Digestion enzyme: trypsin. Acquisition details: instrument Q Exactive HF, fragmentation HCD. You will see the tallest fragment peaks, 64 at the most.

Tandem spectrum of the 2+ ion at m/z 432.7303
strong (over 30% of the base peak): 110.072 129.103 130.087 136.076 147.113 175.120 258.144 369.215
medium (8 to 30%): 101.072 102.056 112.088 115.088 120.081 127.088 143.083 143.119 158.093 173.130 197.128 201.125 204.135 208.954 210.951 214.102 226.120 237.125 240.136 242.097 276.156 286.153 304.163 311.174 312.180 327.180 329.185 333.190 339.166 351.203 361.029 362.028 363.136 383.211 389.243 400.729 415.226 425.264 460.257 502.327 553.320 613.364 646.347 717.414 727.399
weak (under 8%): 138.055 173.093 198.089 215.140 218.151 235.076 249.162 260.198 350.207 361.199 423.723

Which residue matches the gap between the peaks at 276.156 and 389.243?
For a gap of 113.087, the match is leucine or isoleucine (L/I), with residue mass 113.084.

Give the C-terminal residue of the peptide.
That is lysine (K).

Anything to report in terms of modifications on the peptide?
Yes (oxidation on M1).

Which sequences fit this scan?
M[Oxidation]SQLIEK
ID confidence: very high

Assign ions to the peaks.
m/z 147.113: y1
m/z 129.103: y1-H2O
m/z 130.087: y1-NH3
m/z 258.144: y2-H2O
m/z 276.156: y2
m/z 389.243: y3
m/z 502.327: y4
m/z 101.072: immonium Q
m/z 102.056: immonium E
m/z 613.364: y5-NH3
m/z 400.729: parent-CH4SO^2
m/z 717.414: y6
m/z 311.174: int. SQL-H2O
m/z 329.185: int. SQL
m/z 363.136: b3
m/z 235.076: b2
m/z 423.723: parent-H2O^2
m/z 350.207: y6-H2O^2